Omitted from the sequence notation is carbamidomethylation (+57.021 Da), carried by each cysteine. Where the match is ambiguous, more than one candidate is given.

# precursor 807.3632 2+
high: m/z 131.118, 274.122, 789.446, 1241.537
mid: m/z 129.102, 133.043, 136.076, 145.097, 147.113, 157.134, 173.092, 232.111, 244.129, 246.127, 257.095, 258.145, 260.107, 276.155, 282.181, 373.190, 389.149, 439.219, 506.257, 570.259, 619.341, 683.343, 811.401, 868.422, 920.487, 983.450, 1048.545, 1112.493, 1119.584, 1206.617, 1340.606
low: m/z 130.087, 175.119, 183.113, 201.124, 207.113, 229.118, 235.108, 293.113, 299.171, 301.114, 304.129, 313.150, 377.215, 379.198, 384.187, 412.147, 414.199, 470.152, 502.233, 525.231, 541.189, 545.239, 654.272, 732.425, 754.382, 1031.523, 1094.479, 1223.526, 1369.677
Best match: LCVEEDGGALMYEK
Confidence: 99%
Modifications: only the fixed ones; Formula: C68H108N16O25S2; Calculated mass: 1612.7113 Da; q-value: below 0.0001; Protein: GDH/6PGL endoplasmic bifunctional protein (h6pd, A0A8P4G5N0); Position in protein: 662-675; Order taken from the database: L1-C2
Fragment ions:
147.113: y1
276.155: y2
439.219: y3
570.259: y4
683.343: y5
754.382: y6
811.401: y7
868.422: y8
983.450: y9
1112.493: y10
1241.537: y11
1340.606: y12
274.122: b2
373.190: b3
502.233: b4
129.102: y1-H2O
130.087: y1-NH3
258.145: y2-H2O
1094.479: y10-H2O
1223.526: y11-H2O
246.127: a2
201.124: internal VE-CO
229.118: internal VE
232.111: internal CV-CO
260.107: internal CV
293.113: internal YE
299.171: internal GGAL
301.114: internal DGGA
389.149: internal CVE
133.043: immonium C(cam)
136.076: immonium Y
Probable second peptide in the scan: TAAYSAQMGLIETTR (2+), giving b2 173.092, y1 175.119, b3 244.129, y3 377.215, y4 506.257, y5 619.341, y6 732.425, y7 789.446, y8 920.487, y9 1048.545, y10 1119.584, y11 1206.617, y12 1369.677

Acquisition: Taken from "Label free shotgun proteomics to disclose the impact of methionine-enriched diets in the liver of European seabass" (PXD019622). The biological material was derived from Dicentrarchus labrax. Experimental condition: material: liver; time: 85 days of feeding. The proteins were cleaved with trypsin. The mass spectrometer used for acquisition was Q Exactive.